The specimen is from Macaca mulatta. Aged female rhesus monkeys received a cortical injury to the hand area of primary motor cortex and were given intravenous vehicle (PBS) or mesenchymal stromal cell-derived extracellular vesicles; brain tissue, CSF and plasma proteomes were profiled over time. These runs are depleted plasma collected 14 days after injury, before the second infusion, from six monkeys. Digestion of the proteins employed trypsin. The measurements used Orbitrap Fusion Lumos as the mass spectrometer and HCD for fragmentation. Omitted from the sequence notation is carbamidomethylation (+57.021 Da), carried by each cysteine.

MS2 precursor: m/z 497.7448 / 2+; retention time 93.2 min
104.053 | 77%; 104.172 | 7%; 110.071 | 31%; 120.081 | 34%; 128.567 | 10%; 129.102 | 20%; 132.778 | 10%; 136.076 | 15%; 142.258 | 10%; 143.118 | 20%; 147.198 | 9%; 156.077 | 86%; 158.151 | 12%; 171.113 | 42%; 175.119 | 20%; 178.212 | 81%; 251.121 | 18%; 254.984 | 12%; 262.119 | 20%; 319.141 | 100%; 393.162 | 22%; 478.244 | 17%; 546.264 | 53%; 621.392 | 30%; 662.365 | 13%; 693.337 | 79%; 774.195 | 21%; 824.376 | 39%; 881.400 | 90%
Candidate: LGMFNIYH (very strong, 99%)
Modifications: none
Elemental formula: C47H67N11O11S
Precursor error: +0.8 ppm
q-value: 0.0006
Precursor neutral mass: 993.475 Da
Specificity: one end was not made by the enzyme
Assigned peaks:
  104.05 imm. M
  110.07 imm. H
  120.08 imm. F
  136.08 imm. Y
  143.12 a2
  156.08 y1
  171.11 b2
  262.12 int(FN)
  319.14 y2
  393.16 int(MFN)
  546.26 y4
  693.34 y5
  824.38 y6
  881.40 y7